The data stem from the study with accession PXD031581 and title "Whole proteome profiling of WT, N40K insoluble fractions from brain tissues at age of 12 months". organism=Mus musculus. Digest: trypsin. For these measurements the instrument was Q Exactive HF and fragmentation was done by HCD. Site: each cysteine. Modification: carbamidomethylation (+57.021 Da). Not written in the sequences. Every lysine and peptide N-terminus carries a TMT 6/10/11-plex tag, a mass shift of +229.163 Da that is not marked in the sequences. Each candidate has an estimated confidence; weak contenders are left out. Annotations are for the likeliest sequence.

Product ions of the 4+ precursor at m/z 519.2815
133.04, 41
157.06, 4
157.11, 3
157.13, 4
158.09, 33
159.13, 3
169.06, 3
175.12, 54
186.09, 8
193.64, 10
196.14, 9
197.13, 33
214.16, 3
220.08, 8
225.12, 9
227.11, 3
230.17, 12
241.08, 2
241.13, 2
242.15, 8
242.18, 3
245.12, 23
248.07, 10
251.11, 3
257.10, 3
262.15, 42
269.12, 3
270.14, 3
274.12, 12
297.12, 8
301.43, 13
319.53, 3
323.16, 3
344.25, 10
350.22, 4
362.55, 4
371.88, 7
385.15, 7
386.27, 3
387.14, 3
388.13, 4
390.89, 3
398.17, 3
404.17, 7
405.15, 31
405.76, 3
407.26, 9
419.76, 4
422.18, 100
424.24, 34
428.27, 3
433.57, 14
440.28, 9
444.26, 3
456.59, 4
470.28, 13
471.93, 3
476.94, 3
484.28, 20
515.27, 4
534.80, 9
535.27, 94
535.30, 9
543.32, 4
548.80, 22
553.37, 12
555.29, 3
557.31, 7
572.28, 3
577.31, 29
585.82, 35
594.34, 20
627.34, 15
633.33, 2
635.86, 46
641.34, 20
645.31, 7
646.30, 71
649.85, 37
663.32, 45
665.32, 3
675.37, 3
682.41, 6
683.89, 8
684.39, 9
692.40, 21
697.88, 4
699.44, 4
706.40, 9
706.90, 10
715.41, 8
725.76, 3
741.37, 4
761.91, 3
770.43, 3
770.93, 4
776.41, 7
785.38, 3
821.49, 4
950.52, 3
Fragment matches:
175.12  y1
262.15  y2
422.18  y3
535.27  y4
663.32  y5
776.41  y6
386.27  b1
193.64  b1++
699.44  b4
350.22  b4++
428.27  b5++
557.31  b7++
371.88  b7+++
585.82  b8++
390.89  b8+++
649.85  b9++
433.57  b9+++
706.40  b10++
770.43  b11++
157.11  y1-H2O
158.09  y1-NH3
245.12  y2-NH3
404.17  y3-H2O
405.15  y3-NH3
645.31  y5-H2O
646.30  y5-NH3
323.16  y5-H2O++
440.28  b2-NH3
553.37  b3-NH3
682.41  b4-NH3
419.76  b5-NH3++
484.28  b6-NH3++
548.80  b7-NH3++
577.31  b8-NH3++
641.34  b9-NH3++
697.88  b10-NH3++
761.91  b11-NH3++
186.09  int(GQ)
214.16  int(QL-CO)
220.08  int(CS-CO)
242.15  int(QL)
248.07  int(CS)
274.12  int(LC)
133.04  Imm-C(cam)
230.17  intact tag
706.90  b10++ 13C
770.93  b11++ 13C
Best hit: RAIEREEGQLQLCSR
ID confidence: high
Other candidates: -
Modified residues: only the fixed ones
Calculated monoisotopic mass: 2073.0952 Da
Error: +0.8 ppm
Backbone bonds with an ion: 11 of 14
Measured neutral mass: 2073.097 Da
Order not shown by the fragments: A2-E4